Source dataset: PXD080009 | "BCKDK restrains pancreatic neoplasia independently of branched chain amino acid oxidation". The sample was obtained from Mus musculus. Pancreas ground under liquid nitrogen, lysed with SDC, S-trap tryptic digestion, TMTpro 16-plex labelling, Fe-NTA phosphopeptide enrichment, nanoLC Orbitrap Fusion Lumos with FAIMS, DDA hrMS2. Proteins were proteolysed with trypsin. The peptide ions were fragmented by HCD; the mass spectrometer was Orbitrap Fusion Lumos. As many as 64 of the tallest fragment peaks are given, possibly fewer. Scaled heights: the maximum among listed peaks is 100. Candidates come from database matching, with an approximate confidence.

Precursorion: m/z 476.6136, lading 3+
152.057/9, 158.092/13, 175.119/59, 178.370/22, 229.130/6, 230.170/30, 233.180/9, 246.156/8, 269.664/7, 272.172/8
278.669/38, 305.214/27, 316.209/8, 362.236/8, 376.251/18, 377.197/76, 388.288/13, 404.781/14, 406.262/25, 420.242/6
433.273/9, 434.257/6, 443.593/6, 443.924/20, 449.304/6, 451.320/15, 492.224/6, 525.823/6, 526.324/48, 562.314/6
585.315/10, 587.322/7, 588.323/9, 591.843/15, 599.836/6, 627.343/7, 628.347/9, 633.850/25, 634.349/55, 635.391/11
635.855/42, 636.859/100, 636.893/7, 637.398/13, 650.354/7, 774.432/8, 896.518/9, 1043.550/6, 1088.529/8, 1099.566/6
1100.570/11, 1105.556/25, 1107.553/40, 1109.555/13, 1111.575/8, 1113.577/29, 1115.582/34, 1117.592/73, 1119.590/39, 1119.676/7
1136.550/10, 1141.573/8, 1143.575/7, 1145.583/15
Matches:
#1 [+304.2071]-AK[+304.2071]QDMAR	0.99
Modified residues: a TMTpro tag on the N-terminus and a TMTpro tag on K2
Molecular formula: C48[13C]14H108N14[15N]4O17S
Share of listed intensity explained: 24%
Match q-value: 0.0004
Neutral mass: 1426.819 Da
Order not fixed by the main ion series: none
Assigned peaks:
- y1, 175.119
- y2, 246.156
- y3, 377.197
- y4, 492.224
- b1, 376.251
- b2^2, 404.781
- b4^2, 526.324
- b5^2, 591.843
- y1-NH3, 158.092
- y2-NH3, 229.130
- whole tag, 305.214